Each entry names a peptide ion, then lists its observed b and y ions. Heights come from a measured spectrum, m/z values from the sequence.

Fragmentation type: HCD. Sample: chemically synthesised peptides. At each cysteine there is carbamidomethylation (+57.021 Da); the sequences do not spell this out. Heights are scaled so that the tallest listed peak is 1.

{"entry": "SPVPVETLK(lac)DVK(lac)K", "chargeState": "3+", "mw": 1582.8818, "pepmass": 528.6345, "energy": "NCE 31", "mzs": [147.113,185.092,281.166,284.160,347.229,381.224,437.766,446.297,480.282,488.290,561.324,602.345,609.324,619.337,650.872,700.406,710.372,761.440,823.456,874.524,975.572,1104.615,1138.599,1203.683,1237.667], "intensities": [0.53,0.31,0.03,0.30,0.56,0.58,0.12,0.28,0.16,0.08,0.99,0.01,0.22,0.01,0.07,0.01,0.25,1.00,0.15,0.17,0.11,0.07,0.05,0.02,0.04], "assignment": ["y1","b2","y4^2+","b3","y2","y5^2+","y6^2+","y3","b5","y7^2+","y4","y9^2+","b6","b11^2+","y10^2+","y11^2+","b7","y5","b8","y6","y7","y8","b10","y9","b11"]}

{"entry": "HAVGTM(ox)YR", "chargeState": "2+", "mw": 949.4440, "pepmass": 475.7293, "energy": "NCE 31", "mzs": [175.119,209.103,293.636,308.172,338.182,365.193,371.681,466.241,485.218,586.265,613.276,643.287,742.355,813.392], "intensities": [0.14,1.00,0.01,0.07,0.05,0.05,0.02,0.09,0.01,0.01,0.01,0.19,0.42,0.39], "assignment": ["y1","b2","y4^2+","b3","y2","b4","y6^2+","b5","y3","y4","b6","y5","y6","y7"]}

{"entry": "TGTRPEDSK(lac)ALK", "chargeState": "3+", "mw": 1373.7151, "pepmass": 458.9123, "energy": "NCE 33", "mzs": [147.113,159.076,208.616,260.197,309.695,331.234,416.225,422.693,480.256,513.278,522.751,531.350,558.306,608.830,618.382,637.341,642.321,733.409,757.348,844.380,959.504,1044.496,1115.533], "intensities": [0.41,0.15,0.01,0.23,0.01,0.16,0.03,0.01,0.04,0.03,0.01,0.07,0.06,0.35,0.15,1.00,0.01,0.07,0.04,0.03,0.16,0.01,0.01], "assignment": ["y1","b2","b4^2+","y2","y5^2+","y3","b4","b8^2+","y8^2+","b5","b9^2+","y4","y9^2+","y10^2+","y5","y11^2+","b6","y6","b7","b8","y8","b9","b10"]}